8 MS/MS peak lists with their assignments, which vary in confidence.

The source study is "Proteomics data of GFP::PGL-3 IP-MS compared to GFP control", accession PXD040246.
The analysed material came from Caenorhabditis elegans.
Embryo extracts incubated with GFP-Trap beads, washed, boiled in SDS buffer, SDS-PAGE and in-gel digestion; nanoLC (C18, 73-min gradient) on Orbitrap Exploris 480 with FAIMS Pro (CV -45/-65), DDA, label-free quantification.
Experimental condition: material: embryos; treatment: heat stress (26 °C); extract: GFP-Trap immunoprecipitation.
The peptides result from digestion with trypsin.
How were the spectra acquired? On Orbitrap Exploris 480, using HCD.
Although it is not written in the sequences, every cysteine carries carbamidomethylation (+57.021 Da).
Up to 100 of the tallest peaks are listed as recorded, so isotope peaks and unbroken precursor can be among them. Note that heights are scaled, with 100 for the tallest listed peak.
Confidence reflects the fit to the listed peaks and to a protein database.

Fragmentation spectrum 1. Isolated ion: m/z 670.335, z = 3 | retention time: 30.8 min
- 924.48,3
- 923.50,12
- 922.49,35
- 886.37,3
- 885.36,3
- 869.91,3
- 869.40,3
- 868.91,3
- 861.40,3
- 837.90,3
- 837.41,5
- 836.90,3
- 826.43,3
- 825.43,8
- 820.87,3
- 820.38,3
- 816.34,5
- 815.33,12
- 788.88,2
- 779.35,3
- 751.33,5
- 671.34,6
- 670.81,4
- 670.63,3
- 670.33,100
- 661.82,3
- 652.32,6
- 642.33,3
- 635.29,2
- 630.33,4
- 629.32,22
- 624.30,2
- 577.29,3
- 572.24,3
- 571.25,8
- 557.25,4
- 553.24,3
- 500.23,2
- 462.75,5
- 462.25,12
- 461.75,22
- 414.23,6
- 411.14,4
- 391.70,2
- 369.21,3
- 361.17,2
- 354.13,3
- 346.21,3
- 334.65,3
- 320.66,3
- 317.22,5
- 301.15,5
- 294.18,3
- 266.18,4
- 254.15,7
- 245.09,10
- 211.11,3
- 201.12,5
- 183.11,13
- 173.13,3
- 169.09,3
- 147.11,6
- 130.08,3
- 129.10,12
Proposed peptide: unidentified

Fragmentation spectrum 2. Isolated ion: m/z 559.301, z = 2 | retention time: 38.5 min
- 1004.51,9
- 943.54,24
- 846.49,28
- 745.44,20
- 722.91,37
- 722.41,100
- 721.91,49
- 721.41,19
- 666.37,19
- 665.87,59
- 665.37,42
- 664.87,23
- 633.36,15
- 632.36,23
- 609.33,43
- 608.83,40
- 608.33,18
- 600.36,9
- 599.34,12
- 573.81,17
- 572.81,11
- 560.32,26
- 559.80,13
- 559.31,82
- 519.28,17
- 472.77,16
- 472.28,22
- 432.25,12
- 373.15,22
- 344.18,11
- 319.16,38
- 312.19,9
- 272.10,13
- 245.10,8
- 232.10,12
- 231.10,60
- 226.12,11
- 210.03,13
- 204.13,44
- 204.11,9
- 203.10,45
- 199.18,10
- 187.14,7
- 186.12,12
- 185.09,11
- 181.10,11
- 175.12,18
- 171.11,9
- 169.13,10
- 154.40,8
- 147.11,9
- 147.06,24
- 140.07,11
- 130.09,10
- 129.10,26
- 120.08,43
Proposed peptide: no confident match

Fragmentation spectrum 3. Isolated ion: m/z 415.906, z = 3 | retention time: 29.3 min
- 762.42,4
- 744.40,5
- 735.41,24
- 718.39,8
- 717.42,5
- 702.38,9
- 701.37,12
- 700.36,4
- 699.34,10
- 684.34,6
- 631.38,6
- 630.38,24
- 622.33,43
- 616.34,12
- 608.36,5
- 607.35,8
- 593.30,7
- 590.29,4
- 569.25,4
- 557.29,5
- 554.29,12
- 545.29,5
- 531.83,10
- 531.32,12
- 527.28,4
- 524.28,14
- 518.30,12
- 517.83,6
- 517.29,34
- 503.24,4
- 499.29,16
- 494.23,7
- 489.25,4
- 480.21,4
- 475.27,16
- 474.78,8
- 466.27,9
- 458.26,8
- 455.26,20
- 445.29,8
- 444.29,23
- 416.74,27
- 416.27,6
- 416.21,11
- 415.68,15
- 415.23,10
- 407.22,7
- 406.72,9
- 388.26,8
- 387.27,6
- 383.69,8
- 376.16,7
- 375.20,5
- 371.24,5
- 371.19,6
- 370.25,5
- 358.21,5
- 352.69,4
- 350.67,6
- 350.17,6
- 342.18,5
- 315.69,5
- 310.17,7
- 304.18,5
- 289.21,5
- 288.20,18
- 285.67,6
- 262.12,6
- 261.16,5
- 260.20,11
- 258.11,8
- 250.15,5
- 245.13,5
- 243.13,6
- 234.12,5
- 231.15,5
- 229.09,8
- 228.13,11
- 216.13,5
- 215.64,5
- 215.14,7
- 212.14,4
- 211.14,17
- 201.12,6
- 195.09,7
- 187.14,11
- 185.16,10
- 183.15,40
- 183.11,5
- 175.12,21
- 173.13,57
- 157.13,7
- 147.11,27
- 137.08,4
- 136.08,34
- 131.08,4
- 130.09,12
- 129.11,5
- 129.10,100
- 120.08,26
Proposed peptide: SKELSAIEQLK [98%]
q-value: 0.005
Protein: DNA polymerase (pola-1, C7IVS4)
Order taken from the database: S1-K2, E3-L4
Fragment assignments: y1-H2O = 129.10; y1-NH3 = 130.09; y1 = 147.11; b2 = 216.13; y4-H2O^2 = 250.15; y2 = 260.20; y5^2 = 315.69; y3-H2O = 370.25; y3 = 388.26; b4 = 458.26; y4-H2O = 499.29; y4 = 517.29; b5-H2O = 527.28; b5 = 545.29; b6 = 616.34; y5 = 630.38; y5 M+1 = 631.38

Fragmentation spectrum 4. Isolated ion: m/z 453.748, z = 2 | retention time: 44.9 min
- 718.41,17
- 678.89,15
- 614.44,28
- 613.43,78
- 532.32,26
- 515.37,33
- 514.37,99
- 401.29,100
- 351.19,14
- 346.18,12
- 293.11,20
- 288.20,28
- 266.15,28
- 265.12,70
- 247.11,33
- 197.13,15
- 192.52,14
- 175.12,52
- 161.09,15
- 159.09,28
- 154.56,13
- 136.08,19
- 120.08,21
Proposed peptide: STWMILR [95%]
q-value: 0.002
Protein: beta-N-acetylhexosaminidase (hex-3, G5EDG9)
Order taken from the database: S1-T2
Fragment assignments: immonium W = 159.09; a2 = 161.09; y1 = 175.12; y2 = 288.20; y3 = 401.29; y4 = 532.32; y5 = 718.41

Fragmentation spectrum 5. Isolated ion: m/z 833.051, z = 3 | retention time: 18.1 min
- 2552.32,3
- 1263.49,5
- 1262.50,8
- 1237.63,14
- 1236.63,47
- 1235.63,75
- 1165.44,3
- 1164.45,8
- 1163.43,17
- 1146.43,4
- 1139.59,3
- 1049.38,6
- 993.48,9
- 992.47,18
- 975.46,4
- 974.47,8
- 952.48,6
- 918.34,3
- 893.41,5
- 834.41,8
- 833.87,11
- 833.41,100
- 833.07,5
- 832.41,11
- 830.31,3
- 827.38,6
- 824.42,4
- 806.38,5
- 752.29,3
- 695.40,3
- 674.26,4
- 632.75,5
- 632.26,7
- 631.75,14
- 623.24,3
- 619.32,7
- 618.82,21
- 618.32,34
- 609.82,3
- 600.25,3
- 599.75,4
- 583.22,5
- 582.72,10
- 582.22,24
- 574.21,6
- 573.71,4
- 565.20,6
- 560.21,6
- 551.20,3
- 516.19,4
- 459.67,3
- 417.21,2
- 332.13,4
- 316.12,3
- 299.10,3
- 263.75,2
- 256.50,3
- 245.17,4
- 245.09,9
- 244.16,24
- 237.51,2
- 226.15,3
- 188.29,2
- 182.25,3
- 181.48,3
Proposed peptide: no confident match

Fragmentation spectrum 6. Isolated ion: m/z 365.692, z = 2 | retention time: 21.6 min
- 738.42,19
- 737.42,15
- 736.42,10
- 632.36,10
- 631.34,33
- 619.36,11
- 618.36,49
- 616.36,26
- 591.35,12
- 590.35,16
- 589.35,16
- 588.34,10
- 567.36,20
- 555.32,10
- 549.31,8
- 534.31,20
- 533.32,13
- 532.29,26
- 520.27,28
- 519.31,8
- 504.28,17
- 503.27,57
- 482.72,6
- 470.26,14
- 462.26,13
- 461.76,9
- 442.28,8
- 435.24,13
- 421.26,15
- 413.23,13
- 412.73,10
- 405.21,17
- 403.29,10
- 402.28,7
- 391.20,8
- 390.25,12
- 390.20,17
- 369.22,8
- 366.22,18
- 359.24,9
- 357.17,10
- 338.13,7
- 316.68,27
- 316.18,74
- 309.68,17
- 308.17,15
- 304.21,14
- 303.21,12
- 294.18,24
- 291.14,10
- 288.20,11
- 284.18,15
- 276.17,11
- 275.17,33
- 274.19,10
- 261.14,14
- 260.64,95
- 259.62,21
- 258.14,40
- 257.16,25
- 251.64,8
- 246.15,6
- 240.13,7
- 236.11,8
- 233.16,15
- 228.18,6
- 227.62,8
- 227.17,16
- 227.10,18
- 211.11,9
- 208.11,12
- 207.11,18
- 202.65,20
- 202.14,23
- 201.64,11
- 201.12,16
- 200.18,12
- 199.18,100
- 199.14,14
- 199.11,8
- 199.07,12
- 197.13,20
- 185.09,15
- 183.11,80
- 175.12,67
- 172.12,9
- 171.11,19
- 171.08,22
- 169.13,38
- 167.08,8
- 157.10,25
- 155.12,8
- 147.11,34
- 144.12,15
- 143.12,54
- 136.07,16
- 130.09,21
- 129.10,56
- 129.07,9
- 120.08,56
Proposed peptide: none found

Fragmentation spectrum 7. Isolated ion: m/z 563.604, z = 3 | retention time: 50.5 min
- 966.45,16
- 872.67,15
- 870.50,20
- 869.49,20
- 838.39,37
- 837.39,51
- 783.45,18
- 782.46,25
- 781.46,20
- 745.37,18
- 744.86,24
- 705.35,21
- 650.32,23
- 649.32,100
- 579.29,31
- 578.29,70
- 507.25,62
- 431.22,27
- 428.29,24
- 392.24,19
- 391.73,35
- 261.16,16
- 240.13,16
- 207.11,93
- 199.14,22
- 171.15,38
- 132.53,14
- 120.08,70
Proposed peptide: unidentified

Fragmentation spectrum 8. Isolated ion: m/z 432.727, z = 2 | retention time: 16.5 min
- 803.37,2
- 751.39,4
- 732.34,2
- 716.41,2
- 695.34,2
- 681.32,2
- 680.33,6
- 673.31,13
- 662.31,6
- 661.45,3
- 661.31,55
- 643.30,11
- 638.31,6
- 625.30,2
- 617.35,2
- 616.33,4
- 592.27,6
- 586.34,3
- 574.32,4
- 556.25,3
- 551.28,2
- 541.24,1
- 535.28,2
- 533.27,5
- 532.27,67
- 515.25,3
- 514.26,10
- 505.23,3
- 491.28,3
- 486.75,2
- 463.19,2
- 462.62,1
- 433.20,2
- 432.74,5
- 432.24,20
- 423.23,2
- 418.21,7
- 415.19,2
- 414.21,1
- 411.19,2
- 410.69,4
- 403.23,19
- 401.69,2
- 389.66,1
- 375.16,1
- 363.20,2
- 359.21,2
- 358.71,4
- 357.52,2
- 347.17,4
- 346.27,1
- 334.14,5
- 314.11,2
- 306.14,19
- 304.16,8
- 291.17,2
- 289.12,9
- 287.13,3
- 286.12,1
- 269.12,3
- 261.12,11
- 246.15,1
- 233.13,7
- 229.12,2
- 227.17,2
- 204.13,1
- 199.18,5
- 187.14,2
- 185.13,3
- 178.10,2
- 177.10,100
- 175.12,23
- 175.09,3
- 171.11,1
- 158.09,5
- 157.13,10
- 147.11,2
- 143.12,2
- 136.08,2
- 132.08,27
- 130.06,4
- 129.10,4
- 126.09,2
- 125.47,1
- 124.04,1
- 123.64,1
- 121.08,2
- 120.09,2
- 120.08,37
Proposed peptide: ALEM(+15.99)ISGK [35%]
Fragment assignments: y1-H2O = 129.10; y1 = 147.11; a2 = 157.13; b2 = 185.13; y2 = 204.13; y3 = 291.17; y5 = 551.28; y6-CH4SO = 616.33; y6 = 680.33